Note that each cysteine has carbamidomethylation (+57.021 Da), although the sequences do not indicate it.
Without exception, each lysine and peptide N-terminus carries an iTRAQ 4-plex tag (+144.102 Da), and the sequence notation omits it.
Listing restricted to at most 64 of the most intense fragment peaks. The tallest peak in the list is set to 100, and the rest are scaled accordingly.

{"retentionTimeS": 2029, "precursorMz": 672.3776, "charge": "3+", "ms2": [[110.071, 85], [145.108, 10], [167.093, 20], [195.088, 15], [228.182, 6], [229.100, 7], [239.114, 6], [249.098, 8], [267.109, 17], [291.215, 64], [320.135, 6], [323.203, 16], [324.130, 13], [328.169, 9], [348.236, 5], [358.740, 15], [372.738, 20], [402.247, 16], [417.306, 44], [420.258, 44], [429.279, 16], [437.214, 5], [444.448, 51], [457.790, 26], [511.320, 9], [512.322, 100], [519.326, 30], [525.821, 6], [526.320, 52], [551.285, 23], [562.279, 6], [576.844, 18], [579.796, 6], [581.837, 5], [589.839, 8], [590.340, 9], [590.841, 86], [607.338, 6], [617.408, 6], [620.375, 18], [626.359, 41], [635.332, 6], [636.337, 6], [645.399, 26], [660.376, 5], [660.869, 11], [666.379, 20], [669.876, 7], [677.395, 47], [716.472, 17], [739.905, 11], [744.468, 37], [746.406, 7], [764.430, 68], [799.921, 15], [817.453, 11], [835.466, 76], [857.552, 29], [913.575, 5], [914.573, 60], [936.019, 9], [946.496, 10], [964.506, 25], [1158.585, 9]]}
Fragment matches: 291.215 (y1), 420.258 (y2), 519.326 (y3), 620.375 (y4), 677.395 (y5), 764.430 (y6), 835.466 (y7), 964.506 (y8), 551.285 (y9(2+)), 1158.585 (y10), 579.796 (y10(2+)), 636.337 (y11(2+)), 799.921 (y14(2+)), 417.306 (b1), 645.399 (b3), 323.203 (b3(2+)), 744.468 (b4), 372.738 (b4(2+)), 857.552 (b5), 429.279 (b5(2+)), 914.573 (b6), 457.790 (b6(2+)), 526.320 (b7(2+)), 590.841 (b8(2+)), 626.359 (b9(2+)), 669.876 (b10(2+)), 402.247 (y2-18), 817.453 (y7-18), 946.496 (y8-18), 581.837 (b8-18(2+)), 660.869 (b10-18(2+)), 739.905 (b12-18(2+)), 617.408 (a3), 716.472 (a4), 666.379 (parent-18(3+)), 167.093 (int GH-28), 195.088 (int GH), 229.100 (int PM), 239.114 (int HE-28), 249.098 (int HE-18), 267.109 (int HE), 324.130 (int GHE), 328.169 (int PMV), 437.214 (int LGHE), 635.332 (int PMVLGH), 110.071 (H immonium), 145.108 (tag ion)
Best match: KPMVLGHEASGTVEK, 0.99
Modified residues: only the fixed ones
Molecular formula: C80[13C]9H151N22[15N]3O25S
Monoisotopic mass: 2014.1247 Da
Precursor mass error: -6.8 ppm
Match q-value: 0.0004
From protein: Sorbitol dehydrogenase (SORD, Q00796)
Protein positions: 64-78
Protein's organism: Homo sapiens
Measured neutral mass: 2014.111 Da

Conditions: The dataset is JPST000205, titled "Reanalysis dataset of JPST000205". Species sampled: Homo sapiens. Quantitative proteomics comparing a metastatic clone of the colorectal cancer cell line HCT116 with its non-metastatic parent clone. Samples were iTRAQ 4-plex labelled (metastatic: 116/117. Sample details: strain: HCT116; material: cells; health: colorectal cancer; itraq mix: metastatic clone (116, 117) vs non-metastatic parent clone (114, 115). Protein cleavage by trypsin. Run on LTQ Orbitrap Velos.